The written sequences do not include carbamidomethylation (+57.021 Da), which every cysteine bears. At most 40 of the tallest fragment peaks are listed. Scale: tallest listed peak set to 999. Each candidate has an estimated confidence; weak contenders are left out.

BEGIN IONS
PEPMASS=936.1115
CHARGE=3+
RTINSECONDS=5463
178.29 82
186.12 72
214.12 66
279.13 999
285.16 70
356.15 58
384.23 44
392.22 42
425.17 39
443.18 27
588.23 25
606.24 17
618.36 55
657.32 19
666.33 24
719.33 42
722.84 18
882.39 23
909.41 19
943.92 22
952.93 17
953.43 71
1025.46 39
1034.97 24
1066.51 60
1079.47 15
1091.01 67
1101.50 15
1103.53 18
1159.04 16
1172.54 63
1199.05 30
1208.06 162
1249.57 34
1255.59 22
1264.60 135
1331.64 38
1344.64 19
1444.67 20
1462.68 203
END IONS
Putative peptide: NVAVFDTAFHQTMPEESYLYALPY - good
Calculated monoisotopic mass: 2805.2996 Da | Precursor mass error: +4.6 ppm | Matched intensity: 83% | Bond coverage: 11 of 23 | From protein: Acetate kinase (ackA, P0A6A5) | Protein positions: 145-168 | Cleavage: one end was not made by the enzyme | Order not fixed by the main ion series: N1-V2, F5-T12, P14-E16, Y18-L19, P23-Y24
Ion assignments: 186.12 = a2, 214.12 = b2, 279.13 = y2, 285.16 = b3, 356.15 = int(PEE), 384.23 = b4, 392.22 = y3, 443.18 = int(PEES), 606.24 = int(PEESY), 657.32 = b12-H2O^2, 666.33 = b12^2, 719.33 = int(PEESYL), 722.84 = b13-H2O^2, 909.41 = b16^2, 943.92 = b17-H2O^2, 952.93 = b17^2, 1025.46 = b18-H2O^2, 1091.01 = b19^2, 1172.54 = b20^2, 1199.05 = b21-H2O^2, 1208.06 = b21^2, 1255.59 = b22-H2O^2, 1264.60 = b22^2, 1331.64 = b12, 1344.64 = y11, 1444.67 = b13-H2O, 1462.68 = b13

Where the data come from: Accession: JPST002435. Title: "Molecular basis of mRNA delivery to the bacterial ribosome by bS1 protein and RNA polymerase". The material is from Escherichia coli. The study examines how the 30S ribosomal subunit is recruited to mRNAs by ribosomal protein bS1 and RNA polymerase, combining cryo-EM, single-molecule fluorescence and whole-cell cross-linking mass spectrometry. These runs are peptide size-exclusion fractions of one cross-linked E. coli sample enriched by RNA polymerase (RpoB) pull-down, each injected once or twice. The sample: fraction: peptide SEC fraction 7. Enzymatic digestion was performed using trypsin. Instrument and fragmentation method: Orbitrap Fusion Lumos, HCD.